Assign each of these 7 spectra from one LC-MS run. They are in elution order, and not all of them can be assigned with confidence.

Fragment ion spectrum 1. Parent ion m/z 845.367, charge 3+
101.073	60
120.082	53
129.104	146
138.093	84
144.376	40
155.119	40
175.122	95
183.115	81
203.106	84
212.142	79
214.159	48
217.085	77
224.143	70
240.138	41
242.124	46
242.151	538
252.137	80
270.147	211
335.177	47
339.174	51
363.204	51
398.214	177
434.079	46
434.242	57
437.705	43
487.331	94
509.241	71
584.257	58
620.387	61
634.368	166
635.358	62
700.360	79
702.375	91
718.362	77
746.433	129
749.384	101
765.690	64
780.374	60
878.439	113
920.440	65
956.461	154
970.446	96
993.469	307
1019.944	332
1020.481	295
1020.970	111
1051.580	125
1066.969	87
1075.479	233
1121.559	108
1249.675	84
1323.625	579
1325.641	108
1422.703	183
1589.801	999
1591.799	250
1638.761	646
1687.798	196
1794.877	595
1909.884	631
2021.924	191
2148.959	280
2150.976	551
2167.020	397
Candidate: S[Phospho]SIQEDGVSEVSDKDEDSLASTR
Match probability: 0.55
Competing matches: SS[Phospho]IQEDGVSEVSDKDEDSLASTR, 0.40
Too few site-determining ions to place the modification firmly.
Peak labels (best match): 101.073 (immonium Q), 175.122 (y1), 270.147 (b3-H3PO4), 363.204 (y3), 398.214 (b4-H3PO4), 434.242 (y4), 634.368 (y6), 749.384 (y7), 878.439 (y8), 993.469 (y9), 1075.479 (y20-NH3²⁺), 1121.559 (y10), 1323.625 (y12), 1422.703 (y13), 1638.761 (y15), 1794.877 (y17), 1909.884 (y18), 2021.924 (y19-NH3), 2148.959 (y20-H2O), 2167.020 (y20)

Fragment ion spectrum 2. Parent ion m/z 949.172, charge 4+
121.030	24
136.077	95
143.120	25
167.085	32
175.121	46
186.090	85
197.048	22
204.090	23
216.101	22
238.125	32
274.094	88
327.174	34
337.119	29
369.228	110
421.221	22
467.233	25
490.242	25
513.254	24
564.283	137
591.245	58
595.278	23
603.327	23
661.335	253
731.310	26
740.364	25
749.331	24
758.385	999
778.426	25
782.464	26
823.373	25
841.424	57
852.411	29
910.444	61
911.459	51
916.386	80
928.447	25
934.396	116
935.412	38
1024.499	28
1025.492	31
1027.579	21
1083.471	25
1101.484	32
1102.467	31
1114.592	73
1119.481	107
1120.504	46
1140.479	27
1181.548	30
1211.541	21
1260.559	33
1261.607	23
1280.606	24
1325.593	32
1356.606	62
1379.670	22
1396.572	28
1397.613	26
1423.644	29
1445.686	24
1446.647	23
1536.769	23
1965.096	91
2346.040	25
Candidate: GQPGSAYDGTGQPSAAYLSM[Oxidation]SQGAVANANST[Phospho]PPPYER
Match probability: 0.85
Competing matches: none
Calculated mass: 3792.6363 Da
Bond coverage: 10 of 36
Order taken from the database: G1-Q2, P3-T10, G11-Q12, P13-N27, N29-T31, Y35-E36
Peak labels: 136.077 (immonium Y), 175.121 (y1), 186.090 (b2), 216.101 (int SQ), 421.221 (y7-H3PO4²⁺), 467.233 (y3), 564.283 (y4), 591.245 (int PGSAYD), 661.335 (y5), 740.364 (y6-H2O), 758.385 (y6), 841.424 (y7-H3PO4), 916.386 (b10-H2O), 928.447 (y8-H3PO4), 934.396 (b10), 1101.484 (b12-H2O), 1102.467 (b12-NH3), 1119.481 (b12), 1140.479 (y9), 1211.541 (y10), 1356.606 (b15-H2O)

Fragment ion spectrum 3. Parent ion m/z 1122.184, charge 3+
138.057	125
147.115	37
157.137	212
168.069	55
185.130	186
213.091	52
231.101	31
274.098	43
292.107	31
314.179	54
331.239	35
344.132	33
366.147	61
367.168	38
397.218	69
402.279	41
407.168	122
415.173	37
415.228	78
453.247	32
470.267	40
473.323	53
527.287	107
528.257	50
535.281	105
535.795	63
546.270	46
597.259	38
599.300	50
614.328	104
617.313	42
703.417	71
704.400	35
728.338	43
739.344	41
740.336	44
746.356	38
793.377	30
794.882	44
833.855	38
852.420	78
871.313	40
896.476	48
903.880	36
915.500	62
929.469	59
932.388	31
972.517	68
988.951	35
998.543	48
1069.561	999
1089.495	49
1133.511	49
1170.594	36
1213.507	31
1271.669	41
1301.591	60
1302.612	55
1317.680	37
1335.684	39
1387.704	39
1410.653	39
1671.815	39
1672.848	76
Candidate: ALETMAEQTTDVVHS[Phospho]PSTDTTPGPDTEAALAK
Match probability: 0.65
Competing matches: ALETMAEQT[Phospho]TDVVHSPSTDTTPGPDTEAALAK, 0.10; ALETMAEQTTDVVHSPS[Phospho]TDTTPGPDTEAALAK, 0.10; ALETMAEQTT[Phospho]DVVHSPSTDTTPGPDTEAALAK, 0.05
Too few site-determining ions to place the modification firmly.
Peak labels (best match): 147.115 (y1), 157.137 (a2), 185.130 (b2), 213.091 (int PD), 231.101 (int ET), 314.179 (b3), 331.239 (y3), 367.168 (int PGPD), 397.218 (b4-H2O), 402.279 (y4), 415.228 (b4), 473.323 (y5), 528.257 (b5-H2O), 535.281 (y11²⁺), 546.270 (b5), 597.259 (int PGPDTE), 599.300 (b6-H2O), 617.313 (b6), 703.417 (y7), 728.338 (b7-H2O), 746.356 (b7), 915.500 (y9), 972.517 (y10), 1069.561 (y11), 1170.594 (y12), 1271.669 (y13), 1301.591 (y25-NH3²⁺), 1671.815 (y17)

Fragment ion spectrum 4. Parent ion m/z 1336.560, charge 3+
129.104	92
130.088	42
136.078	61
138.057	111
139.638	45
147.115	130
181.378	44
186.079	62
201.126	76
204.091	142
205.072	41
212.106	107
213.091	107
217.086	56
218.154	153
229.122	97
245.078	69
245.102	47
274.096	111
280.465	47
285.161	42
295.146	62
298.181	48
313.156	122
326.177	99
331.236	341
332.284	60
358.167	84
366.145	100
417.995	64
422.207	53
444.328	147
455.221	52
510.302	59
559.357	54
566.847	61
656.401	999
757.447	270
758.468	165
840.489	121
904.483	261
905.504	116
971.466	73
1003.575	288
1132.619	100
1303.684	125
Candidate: IDEPNT[Phospho]PYHNM[Oxidation]IGDDEDAYSDSEGNEVM[Oxidation]TPDILAK
Match probability: 0.60
Competing matches: IDEPNTPYHNM[Oxidation]IGDDEDAYS[Phospho]DSEGNEVM[Oxidation]TPDILAK, 0.20; IDEPNTPYHNM[Oxidation]IGDDEDAYSDS[Phospho]EGNEVM[Oxidation]TPDILAK, 0.10
Too few site-determining ions to place the modification firmly.
Peak labels (best match): 129.104 (y1-H2O), 130.088 (y1-NH3), 136.078 (immonium Y), 147.115 (y1), 201.126 (a2), 212.106 (int PN), 213.091 (int PD), 217.086 (int SE), 218.154 (y2), 229.122 (b2), 245.078 (int DE), 326.177 (int PDI), 331.236 (y3), 358.167 (b3), 444.328 (y4), 455.221 (b4), 510.302 (int PDILA), 559.357 (y5), 656.401 (y6), 757.447 (y7), 904.483 (y8), 1003.575 (y9), 1132.619 (y10), 1303.684 (y12)

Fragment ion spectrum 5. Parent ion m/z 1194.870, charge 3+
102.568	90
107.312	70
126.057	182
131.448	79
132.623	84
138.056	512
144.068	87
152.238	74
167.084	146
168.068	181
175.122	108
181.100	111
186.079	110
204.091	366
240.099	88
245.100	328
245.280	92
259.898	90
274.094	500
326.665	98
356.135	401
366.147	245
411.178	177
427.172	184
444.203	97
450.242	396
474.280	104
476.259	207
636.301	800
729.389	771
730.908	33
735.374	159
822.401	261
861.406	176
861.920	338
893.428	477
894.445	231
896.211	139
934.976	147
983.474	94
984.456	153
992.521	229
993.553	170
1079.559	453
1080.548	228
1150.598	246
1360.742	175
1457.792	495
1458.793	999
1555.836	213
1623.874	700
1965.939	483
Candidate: EPM[Oxidation]AQQDSGQNTSVQPM[Oxidation]PS[Phospho]PPLASVASVADSSTR
Match probability: 0.50
Competing matches: none
Peak labels: 175.122 (y1), 356.135 (b3-H2O), 427.172 (b4-H2O), 450.242 (y4), 636.301 (y6), 729.389 (y15²⁺), 735.374 (y7), 822.401 (y8), 861.406 (y17²⁺), 893.428 (y9), 983.474 (y19²⁺), 992.521 (y10), 1079.559 (y11), 1150.598 (y12), 1360.742 (y14), 1457.792 (y15), 1623.874 (y17-H3PO4), 1965.939 (y19)

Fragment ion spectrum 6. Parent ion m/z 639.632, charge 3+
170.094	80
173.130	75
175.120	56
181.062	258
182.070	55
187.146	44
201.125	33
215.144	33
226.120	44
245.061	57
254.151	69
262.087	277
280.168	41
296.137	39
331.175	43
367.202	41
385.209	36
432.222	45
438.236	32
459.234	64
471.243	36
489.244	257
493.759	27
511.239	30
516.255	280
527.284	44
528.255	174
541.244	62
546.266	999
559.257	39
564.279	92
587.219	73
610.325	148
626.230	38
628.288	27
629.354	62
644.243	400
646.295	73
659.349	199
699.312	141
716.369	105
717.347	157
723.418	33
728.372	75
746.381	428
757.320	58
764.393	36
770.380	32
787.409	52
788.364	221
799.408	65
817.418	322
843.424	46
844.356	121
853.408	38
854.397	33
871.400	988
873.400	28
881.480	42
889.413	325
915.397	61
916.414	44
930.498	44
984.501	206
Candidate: NM[Oxidation]PSLSAATLASLGGTSS[Phospho]R
Match probability: 0.55
Competing matches: NM[Oxidation]PSLSAATLASLGGTS[Phospho]SR, 0.40
Too few site-determining ions to place the modification firmly.
Peak labels (best match): 173.130 (int SL-CO), 175.120 (y1), 201.125 (int SL), 245.061 (b2-NH3), 262.087 (b2), 331.175 (y3-H3PO4), 385.209 (int PSLS), 432.222 (y4-H3PO4), 489.244 (y5-H3PO4), 527.284 (int PSLSAA), 541.244 (b5-H2O), 546.266 (y6-H3PO4), 559.257 (b5), 587.219 (y5), 626.230 (y6-H2O), 644.243 (y6), 646.295 (b6), 659.349 (y7-H3PO4), 699.312 (b7-H2O), 746.381 (y8-H3PO4), 757.320 (y7), 788.364 (b8), 817.418 (y9-H3PO4), 844.356 (y8), 871.400 (b9-H2O), 889.413 (b9), 915.397 (y9), 930.498 (y10-H3PO4)

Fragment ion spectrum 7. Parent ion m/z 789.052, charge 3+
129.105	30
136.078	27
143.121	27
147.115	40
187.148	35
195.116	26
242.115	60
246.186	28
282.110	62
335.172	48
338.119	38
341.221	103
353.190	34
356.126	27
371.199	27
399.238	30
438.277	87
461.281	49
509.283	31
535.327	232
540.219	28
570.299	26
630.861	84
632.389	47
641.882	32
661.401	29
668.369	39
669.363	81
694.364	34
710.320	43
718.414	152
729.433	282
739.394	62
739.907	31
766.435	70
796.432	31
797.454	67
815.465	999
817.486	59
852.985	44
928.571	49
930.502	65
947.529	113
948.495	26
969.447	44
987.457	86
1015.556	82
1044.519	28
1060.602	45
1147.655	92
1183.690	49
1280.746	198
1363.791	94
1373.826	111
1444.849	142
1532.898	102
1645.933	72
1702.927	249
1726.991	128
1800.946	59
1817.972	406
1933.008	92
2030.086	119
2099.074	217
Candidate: GDGGSTTGLSAT[Phospho]PPASLPGSLTNVK
Match probability: 0.55
Competing matches: GDGGSTTGLS[Phospho]ATPPASLPGSLTNVK, 0.15; GDGGSTT[Phospho]GLSATPPASLPGSLTNVK, 0.10; GDGGS[Phospho]TTGLSATPPASLPGSLTNVK, 0.05
Too few site-determining ions to place the modification firmly.
Peak labels (best match): 129.105 (y1-H2O), 147.115 (y1), 246.186 (y2), 353.190 (int PPAS), 356.126 (b5-H2O), 399.238 (y8-H2O²⁺), 461.281 (y4), 570.299 (int PGSLTN), 661.401 (y6), 928.571 (y9), 947.529 (y20-H3PO4²⁺), 987.457 (b12-H3PO4), 1183.690 (y12), 1280.746 (y13), 1363.791 (y14-H3PO4)

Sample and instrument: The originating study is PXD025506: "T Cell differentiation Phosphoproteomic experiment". The material is from Mus musculus. The study asks how T cell receptor, TGF-beta receptor and IL-6 receptor signals combine to shape early kinase signalling during regulatory T cell versus Th17 induction. D10.G4.1 mouse CD4+ T cells were left unactivated or stimulated for 10 min with combinations of CD3/CD28 beads, TGF-beta1 and IL-6 (four biological replicates), and phosphopeptides were quantified label-free. Recorded for this sample: strain: D10.G4.1 T cell line; material: CD4+ T cells; time: 10 min; medium: RPMI 1640 with 10% fetal bovine serum and IL-2; extract: Fe-NTA phosphopeptide enrichment of tryptic digest. The protein sample was treated with trypsin for digestion. MS instrument: Q Exactive HF.